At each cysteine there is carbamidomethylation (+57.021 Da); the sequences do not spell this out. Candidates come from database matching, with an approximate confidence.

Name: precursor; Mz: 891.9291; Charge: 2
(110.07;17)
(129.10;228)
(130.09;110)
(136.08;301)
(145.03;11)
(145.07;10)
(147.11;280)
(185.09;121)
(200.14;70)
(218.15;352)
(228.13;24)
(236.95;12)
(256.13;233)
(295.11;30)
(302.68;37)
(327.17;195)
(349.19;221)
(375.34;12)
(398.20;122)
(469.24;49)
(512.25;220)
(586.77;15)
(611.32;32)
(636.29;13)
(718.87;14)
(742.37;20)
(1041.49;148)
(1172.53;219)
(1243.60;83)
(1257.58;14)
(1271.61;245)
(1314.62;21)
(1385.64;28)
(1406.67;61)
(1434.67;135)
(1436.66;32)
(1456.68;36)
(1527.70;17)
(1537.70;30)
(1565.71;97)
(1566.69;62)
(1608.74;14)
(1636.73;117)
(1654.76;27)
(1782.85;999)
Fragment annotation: y1-H2O (129.10), y1-NH3 (130.09), imm. Y (136.08), y1 (147.11), b2 (185.09), y2-H2O (200.14), y2 (218.15), a3 (228.13), b3 (256.13), YM internal (295.11), b4 (327.17), y3 (349.19), b5 (398.20), b6 (469.24), y4 (512.25), b12 2+ (586.77), y5 (611.32), y6 (742.37), b11 (1041.49), b12 (1172.53), y10 (1257.58), b13 (1271.61), y11 (1314.62), y12 (1385.64), a14 (1406.67), b14 (1434.67), y13 (1456.68), y14 (1527.70), b15 (1565.71), b16 (1636.73), prec (1782.85)
Likeliest peptide: [Acetyl]-AAAAAAGTREEMVYMAK
Estimated confidence: almost certain
Other candidates: n/a
PTMs: acetylation on the N-terminus
Cleavages seen: 12 of 16
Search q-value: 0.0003
Measured neutral mass: 1781.844 Da

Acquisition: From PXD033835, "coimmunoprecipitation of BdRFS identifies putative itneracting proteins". The sample under study is from Brachypodium distachyon. The sample: material: leaf; health: healthy; extract: co-immunoprecipitation eluate, in-gel trypsin digest. The enzyme used for digestion was trypsin. The mass spectrometer used for acquisition was Q Exactive HF. Peaks come from MaxQuant's processed lists, in which most multiply charged fragments are given as 1+.